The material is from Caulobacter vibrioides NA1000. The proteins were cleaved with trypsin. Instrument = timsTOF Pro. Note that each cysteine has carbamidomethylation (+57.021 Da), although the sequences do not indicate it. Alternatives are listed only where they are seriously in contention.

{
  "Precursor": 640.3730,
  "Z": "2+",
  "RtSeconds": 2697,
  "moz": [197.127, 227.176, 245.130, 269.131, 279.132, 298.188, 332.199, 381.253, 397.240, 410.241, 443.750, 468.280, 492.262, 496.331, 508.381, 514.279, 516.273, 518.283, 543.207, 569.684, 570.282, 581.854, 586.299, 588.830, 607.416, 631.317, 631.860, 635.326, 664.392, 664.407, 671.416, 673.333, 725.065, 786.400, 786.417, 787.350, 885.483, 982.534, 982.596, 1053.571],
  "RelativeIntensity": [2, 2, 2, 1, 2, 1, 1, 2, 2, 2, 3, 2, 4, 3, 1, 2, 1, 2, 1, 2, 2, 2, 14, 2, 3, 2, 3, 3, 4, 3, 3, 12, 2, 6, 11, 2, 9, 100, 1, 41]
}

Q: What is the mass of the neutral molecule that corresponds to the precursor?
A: 1278.731 Da, from (m/z − 1.00728) × 2.

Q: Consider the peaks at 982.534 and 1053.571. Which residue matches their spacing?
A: The step is 71.037; alanine (A) has residue mass 71.037 and matches it.

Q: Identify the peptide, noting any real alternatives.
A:
  LLAPVLSPVAHY | 99%

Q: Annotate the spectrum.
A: 982.534 y9, 1053.571 y10, 586.299 y5, 673.333 y6, 786.417 y7, 885.483 y8, 607.416 b6, 631.860 precursor-17^2, 227.176 b2, 381.253 int(LAPV), 197.127 int(PV), 518.283 y10-18^2

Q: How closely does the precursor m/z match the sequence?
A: That is an error of -1.7 ppm, since the calculated m/z is 640.3741.

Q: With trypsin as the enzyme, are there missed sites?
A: No.

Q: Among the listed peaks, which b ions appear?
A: b2 and b6.